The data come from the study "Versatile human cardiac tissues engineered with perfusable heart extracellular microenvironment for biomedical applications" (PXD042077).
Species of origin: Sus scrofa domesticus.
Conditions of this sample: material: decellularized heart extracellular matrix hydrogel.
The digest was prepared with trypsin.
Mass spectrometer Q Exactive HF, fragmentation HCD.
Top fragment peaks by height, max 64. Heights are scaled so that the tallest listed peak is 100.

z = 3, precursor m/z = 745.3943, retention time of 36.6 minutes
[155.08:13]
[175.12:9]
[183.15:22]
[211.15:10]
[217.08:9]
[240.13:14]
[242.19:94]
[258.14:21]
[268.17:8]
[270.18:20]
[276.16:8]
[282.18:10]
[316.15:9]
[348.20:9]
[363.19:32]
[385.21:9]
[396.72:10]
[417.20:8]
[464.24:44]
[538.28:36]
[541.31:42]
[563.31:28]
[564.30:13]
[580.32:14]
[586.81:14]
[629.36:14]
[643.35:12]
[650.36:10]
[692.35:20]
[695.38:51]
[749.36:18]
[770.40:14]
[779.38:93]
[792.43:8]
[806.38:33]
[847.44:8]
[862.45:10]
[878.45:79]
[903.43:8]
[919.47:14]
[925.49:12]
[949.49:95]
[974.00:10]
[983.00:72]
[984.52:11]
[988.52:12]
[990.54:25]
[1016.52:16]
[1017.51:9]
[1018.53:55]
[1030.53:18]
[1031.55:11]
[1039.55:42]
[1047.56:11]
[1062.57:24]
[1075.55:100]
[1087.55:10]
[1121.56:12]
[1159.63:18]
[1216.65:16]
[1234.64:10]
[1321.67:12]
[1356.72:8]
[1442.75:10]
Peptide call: (cam)-VLDRPGPPEGPLAVSEVTSEK
Estimated probability: 80%
Competing matches: nothing close
Precursor neutral mass: 2233.161 Da
Fragment ions: 1075.55 [b(10)], 949.49 [y(9)], 242.19 [a(2)], 779.38 [y(7)], 878.45 [y(8)], 983.00 [y(19)^2], 1018.53 [b(9)], 695.38 [b(6)], 464.24 [y(4)], 1039.55 [y(20)^2], 541.31 [b(4)], 538.28 [b(10)^2], 363.19 [y(3)], 563.31 [y(5)], 990.54 [a(9)], 1062.57 [y(10)], 183.15 [int(PL-CO)], 258.14 [y(2)-H2O], 692.35 [y(6)], 270.18 [b(2)], 1159.63 [y(11)], 1030.53 [y(20)-H2O^2], 1216.65 [y(12)], 770.40 [y(15)^2], 586.81 [b(11)^2], 580.32 [y(11)^2], 155.08 [int(PG)], 925.49 [y(18)^2], 643.35 [b(12)^2], 1047.56 [a(10)], 1442.75 [y(14)], 282.18 [int(PLA)], 974.00 [y(19)-H2O^2], 211.15 [int(PL)], 396.72 [b(7)^2], 316.15 [int(VSE)], 348.20 [b(6)^2], 217.08 [int(SE)], 847.44 [y(17)^2], 417.20 [int(SEVT)], 276.16 [y(2)], 1356.72 [b(13)], 792.43 [b(7)], 268.17 [int(GPL)]